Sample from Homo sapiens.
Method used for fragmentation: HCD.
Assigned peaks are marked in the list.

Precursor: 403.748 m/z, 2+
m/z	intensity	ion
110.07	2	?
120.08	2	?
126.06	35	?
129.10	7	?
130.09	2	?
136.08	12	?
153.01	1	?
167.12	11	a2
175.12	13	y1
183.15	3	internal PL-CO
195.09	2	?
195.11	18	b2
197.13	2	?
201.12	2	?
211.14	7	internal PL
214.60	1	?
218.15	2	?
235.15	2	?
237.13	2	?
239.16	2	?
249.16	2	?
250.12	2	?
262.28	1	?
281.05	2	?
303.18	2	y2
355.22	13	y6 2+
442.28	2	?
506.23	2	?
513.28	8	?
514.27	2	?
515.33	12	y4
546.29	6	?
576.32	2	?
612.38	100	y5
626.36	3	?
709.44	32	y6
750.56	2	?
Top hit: PPPLVQR
Conf.: 98%
Runners-up: nothing close
Mods: none
Elemental formula: C37H63N11O9
Calculated mass: 805.4810 Da
Matched intensity: 66%
From protein: Protein FAM117B (FAM117B, Q6P1L5)
Taxon: Homo sapiens
Stretches of unproven order: L4-V5